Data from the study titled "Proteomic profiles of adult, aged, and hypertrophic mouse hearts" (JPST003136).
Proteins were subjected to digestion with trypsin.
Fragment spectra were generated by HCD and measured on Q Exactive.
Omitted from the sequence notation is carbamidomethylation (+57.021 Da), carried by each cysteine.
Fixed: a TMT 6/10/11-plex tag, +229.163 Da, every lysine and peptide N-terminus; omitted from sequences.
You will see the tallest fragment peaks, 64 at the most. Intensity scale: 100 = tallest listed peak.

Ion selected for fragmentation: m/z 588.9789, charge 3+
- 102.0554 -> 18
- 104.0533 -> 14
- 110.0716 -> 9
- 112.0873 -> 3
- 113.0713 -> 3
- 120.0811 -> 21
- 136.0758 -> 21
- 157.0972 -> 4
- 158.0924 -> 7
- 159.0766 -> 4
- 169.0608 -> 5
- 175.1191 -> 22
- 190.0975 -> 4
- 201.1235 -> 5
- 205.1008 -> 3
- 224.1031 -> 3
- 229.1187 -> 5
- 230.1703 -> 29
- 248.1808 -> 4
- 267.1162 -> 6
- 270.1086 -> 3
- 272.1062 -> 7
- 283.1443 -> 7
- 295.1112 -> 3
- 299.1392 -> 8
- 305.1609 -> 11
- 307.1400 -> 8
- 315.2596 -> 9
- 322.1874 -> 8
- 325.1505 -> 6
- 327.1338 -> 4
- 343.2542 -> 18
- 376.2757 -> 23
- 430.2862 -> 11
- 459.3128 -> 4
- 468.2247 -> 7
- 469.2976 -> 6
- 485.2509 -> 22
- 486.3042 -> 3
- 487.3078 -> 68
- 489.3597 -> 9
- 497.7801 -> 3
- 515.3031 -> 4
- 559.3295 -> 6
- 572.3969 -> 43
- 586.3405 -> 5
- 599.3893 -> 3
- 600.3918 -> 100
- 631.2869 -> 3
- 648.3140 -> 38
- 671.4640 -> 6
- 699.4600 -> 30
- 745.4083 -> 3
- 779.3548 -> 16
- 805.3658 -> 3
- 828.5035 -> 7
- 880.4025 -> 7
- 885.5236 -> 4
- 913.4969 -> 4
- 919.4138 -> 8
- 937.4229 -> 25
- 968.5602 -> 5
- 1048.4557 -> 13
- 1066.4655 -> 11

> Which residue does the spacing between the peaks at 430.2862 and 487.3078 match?
With a residue mass of 57.0215, glycine (G) matches the gap of 57.0216.

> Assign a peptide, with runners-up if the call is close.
{"ISGLVEGTMYYFR": "99%"}

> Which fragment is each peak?
102.0554 = immonium E, 104.0533 = immonium M, 112.0873 = immonium R-NH3, 120.0811 = immonium F, 136.0758 = immonium Y, 158.0924 = y1-NH3, 159.0766 = int GT, 175.1191 = y1, 201.1235 = int VE-CO, 229.1187 = int VE, 230.1703 = cleaved tag, 267.1162 = int MY-CO, 295.1112 = int MY, 299.1392 = int YY-CO, 305.1609 = y2-NH3, 315.2596 = a1, 322.1874 = y2, 327.1338 = int YY, 343.2542 = b1, 430.2862 = b2, 459.3128 = a3, 468.2247 = y3-NH3, 469.2976 = b3-H2O, 485.2509 = y3, 487.3078 = b3, 572.3969 = a4, 600.3918 = b4, 631.2869 = y4-NH3, 648.3140 = y4, 671.4640 = a5, 699.4600 = b5, 779.3548 = y5, 828.5035 = b6, 880.4025 = y6, 885.5236 = b7, 919.4138 = y7-H2O, 937.4229 = y7, 968.5602 = b8-H2O, 1048.4557 = y8-H2O, 1066.4655 = y8

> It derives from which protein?
Titin (Ttn, A2ASS6), residues 31387 to 31399.

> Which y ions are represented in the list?
y1, y2, y3, y4, y5, y6, y7 and y8.

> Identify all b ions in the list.
b1, b2, b3, b4, b5, b6 and b7.

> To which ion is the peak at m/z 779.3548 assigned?
The m/z 779.3548 peak is y5, meaning the last 5 residues (MYYFR), charge 1+.